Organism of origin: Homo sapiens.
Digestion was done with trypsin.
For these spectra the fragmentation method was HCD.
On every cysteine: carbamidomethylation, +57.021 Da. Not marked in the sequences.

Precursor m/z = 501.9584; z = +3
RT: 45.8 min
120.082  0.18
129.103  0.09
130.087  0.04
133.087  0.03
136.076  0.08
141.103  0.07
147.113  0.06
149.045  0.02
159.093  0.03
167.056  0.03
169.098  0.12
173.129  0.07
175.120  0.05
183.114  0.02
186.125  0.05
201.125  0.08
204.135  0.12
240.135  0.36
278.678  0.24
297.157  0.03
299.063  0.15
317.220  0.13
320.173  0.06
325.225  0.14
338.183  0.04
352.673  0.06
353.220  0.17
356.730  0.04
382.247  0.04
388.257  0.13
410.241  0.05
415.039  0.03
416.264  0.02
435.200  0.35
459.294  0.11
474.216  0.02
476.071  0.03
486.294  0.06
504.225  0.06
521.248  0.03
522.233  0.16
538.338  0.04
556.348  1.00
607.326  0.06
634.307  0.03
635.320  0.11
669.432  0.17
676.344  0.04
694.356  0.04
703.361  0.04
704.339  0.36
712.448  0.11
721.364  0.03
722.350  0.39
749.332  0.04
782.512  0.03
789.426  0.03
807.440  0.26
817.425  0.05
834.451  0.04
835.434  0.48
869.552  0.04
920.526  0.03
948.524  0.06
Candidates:
- RYN(+0.98)SLSILPAALGK, probability 0.99
Molecular formula: C68H114N18O20
Theoretical neutral mass: 1502.8457 Da
Precursor mass error: +5.1 ppm
Bond coverage: 12 of 13
Precursor neutral mass: 1502.853 Da
Matched peaks: 129.103 [y1-H2O+] | 130.087 [y1-NH3+] | 136.076 [imm Y] | 141.103 [internal PA-CO] | 147.113 [y1+] | 169.098 [internal PA] | 173.129 [internal SL-CO] | 183.114 [internal SL-H2O] | 186.125 [y2-H2O+] | 201.125 [internal SL] | 204.135 [y2+] | 240.135 [internal PAA] | 278.678 [y6++] | 317.220 [y3+] | 320.173 [b2+] | 352.673 [b6-H2O++] | 353.220 [internal LPAA] | 388.257 [y4+] | 410.241 [internal PAALG] | 435.200 [b3+] | 459.294 [y5+] | 504.225 [b4-H2O+] | 522.233 [b4+] | 556.348 [y6+] | 607.326 [a5+] | 635.320 [b5+] | 669.432 [y7+] | 694.356 [a6+] | 704.339 [b6-H2O+] | 722.350 [b6+] | 782.512 [y8+] | 807.440 [a7+] | 817.425 [b7-H2O+] | 835.434 [b7+] | 869.552 [y9+] | 920.526 [a8+] | 948.524 [b8+]